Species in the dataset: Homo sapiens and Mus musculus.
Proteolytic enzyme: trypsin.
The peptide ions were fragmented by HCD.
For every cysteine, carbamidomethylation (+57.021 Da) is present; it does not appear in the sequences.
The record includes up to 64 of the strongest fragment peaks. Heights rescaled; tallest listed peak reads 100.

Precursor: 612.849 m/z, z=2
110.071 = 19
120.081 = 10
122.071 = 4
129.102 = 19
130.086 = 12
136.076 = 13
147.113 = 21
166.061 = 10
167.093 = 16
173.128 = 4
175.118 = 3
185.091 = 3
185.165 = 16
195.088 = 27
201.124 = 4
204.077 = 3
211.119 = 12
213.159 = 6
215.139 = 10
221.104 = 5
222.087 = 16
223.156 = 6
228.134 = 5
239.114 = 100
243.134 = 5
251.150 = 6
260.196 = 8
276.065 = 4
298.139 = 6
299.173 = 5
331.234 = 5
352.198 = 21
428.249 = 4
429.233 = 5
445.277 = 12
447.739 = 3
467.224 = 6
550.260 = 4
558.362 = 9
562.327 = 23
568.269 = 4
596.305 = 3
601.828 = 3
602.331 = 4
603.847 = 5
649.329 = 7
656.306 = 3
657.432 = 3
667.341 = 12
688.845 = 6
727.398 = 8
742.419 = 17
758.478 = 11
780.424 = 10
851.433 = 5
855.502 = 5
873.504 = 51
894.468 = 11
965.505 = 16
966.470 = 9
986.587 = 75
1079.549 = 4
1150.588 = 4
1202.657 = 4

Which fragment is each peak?
147.113 (y(1) +K), 260.196 (y(2) +L), 331.234 (y(3) +A), 445.277 (y(4) +N), 558.362 (y(5) +I), 657.432 (y(6) +V), 758.478 (y(7) +T), 873.504 (y(8) +D), 986.587 (y(9) +I), 562.327 (y(10)++ +H), 239.114 (b(2) +TH), 352.198 (b(3) +I), 467.224 (b(4) +D), 568.269 (b(5) +T), 667.341 (b(6) +V), 780.424 (b(7) +I), 894.468 (b(8) +N), 447.739 (b(8)++), 965.505 (b(9) +A), 129.102 (y(1)-H2O), 130.086 (y(1)-NH3), 428.249 (y(4)-NH3), 221.104 (b(2)-H2O), 550.260 (b(5)-H2O), 649.329 (b(6)-H2O), 211.119 (a(2)), 603.847 (p-H2O++), 173.128 (int(TV-CO)), 185.165 (int(VI-CO)), 201.124 (int(TV)), 213.159 (int(VI)), 223.156 (int(HI-CO)), 228.134 (int(IN)), 251.150 (int(HI)), 299.173 (int(INA)), 429.233 (int(IDTV)), 110.071 (imm(H))

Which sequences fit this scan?
THIDTVINALK
Confidence: 0.99
Could also be: none in contention

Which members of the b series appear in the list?
b2, b3, b4, b5, b6, b7, b8 and b9.

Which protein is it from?
AP-2 complex subunit alpha-1 (AP2A1, O95782, Homo sapiens), residues 368 to 378; it is shared, with other genes numbering 1.

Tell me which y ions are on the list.
y1, y2, y3, y4, y5, y6, y7, y8, y9 and y10.